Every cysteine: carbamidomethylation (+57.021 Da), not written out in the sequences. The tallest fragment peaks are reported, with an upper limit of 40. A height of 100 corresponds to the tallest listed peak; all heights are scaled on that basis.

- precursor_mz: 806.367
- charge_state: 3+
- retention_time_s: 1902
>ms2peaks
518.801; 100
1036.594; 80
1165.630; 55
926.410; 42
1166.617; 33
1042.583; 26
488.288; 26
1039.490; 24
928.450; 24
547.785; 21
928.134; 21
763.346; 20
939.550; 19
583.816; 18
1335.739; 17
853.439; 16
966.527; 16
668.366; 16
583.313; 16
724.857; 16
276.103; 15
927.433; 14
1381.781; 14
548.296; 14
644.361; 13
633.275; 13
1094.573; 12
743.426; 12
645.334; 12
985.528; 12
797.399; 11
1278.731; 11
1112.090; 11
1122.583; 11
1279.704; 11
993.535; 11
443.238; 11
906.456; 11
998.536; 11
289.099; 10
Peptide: GCASTGVIMSVNNSLYCDPIMK
Est. probability: 90%
Chemical formula: C100H165N27O34S4
Share of listed intensity explained: 16%
Bond coverage: 6 of 21
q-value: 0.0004
Protein match: Cyclohexane-1-carbonyl-CoA dehydrogenase (MXAN_3797, Q1D5U4)
Organism: Myxococcus xanthus
Marked peaks: 926.41 y7; 488.29 y4; 1039.49 y8; 763.35 y6; 633.28 b7; 289.10 b3
Probable co-eluting peptide: LIKTELETNPIEPPVVMGAPLR, charge 3, m/z 806.45; its peaks: 743.43 y7; 939.55 y9; 1036.59 y10; 1042.58 b9; 1165.63 y11

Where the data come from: Species of origin: Myxococcus xanthus DK 1622. Enzyme: trypsin. Acquisition: HCD on Orbitrap Exploris 480.